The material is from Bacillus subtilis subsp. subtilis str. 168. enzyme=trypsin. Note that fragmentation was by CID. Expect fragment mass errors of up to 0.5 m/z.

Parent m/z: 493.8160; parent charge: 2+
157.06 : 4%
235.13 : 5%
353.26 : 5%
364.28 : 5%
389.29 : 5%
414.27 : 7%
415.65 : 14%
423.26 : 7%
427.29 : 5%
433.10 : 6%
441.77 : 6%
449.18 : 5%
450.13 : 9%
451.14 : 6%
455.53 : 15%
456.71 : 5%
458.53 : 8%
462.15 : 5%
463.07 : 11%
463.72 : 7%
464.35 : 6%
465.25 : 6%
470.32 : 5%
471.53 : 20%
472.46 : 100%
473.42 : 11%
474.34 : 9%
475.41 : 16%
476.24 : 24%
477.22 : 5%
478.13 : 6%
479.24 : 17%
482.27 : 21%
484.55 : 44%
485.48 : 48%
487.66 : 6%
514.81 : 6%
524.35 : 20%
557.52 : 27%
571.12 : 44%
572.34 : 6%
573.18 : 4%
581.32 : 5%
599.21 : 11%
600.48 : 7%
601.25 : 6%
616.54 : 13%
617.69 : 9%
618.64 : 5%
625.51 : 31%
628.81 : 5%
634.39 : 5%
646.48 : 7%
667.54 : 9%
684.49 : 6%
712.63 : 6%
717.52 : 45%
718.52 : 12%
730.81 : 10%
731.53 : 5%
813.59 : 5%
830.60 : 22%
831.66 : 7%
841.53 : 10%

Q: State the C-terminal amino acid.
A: Lysine, symbol K.

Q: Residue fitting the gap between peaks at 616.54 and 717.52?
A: With a residue mass of 101.05, threonine (T) matches the gap of 100.98.

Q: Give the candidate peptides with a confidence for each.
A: [+43.0058]-LITEVIKK - probable, 85%; something else - outside chance, 15%

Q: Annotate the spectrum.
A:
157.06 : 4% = b1
235.13 : 5% = ?
353.26 : 5% = b3-H2O
364.28 : 5% = ?
389.29 : 5% = ?
414.27 : 7% = ?
415.65 : 14% = ?
423.26 : 7% = ?
427.29 : 5% = ?
433.10 : 6% = ?
441.77 : 6% = ?
449.18 : 5% = ?
450.13 : 9% = ?
451.14 : 6% = ?
455.53 : 15% = ?
456.71 : 5% = ?
458.53 : 8% = ?
462.15 : 5% = ?
463.07 : 11% = ?
463.72 : 7% = ?
464.35 : 6% = ?
465.25 : 6% = ?
470.32 : 5% = y4-NH3
471.53 : 20% = ?
472.46 : 100% = ?
473.42 : 11% = ?
474.34 : 9% = ?
475.41 : 16% = ?
476.24 : 24% = ?
477.22 : 5% = ?
478.13 : 6% = ?
479.24 : 17% = ?
482.27 : 21% = b4-H2O
484.55 : 44% = p-H2O²⁺
485.48 : 48% = ?
487.66 : 6% = ?
514.81 : 6% = ?
524.35 : 20% = ?
557.52 : 27% = ?
571.12 : 44% = ?
572.34 : 6% = ?
573.18 : 4% = ?
581.32 : 5% = b5-H2O
599.21 : 11% = b5
600.48 : 7% = ?
601.25 : 6% = ?
616.54 : 13% = y5
617.69 : 9% = ?
618.64 : 5% = ?
625.51 : 31% = ?
628.81 : 5% = ?
634.39 : 5% = ?
646.48 : 7% = ?
667.54 : 9% = ?
684.49 : 6% = a6
712.63 : 6% = b6
717.52 : 45% = y6
718.52 : 12% = y6+i
730.81 : 10% = ?
731.53 : 5% = ?
813.59 : 5% = y7-NH3
830.60 : 22% = y7
831.66 : 7% = y7+i
841.53 : 10% = ?

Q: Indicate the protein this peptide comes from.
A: Putative aminopeptidase YsdC (ysdC, P94521), residues 342 to 349.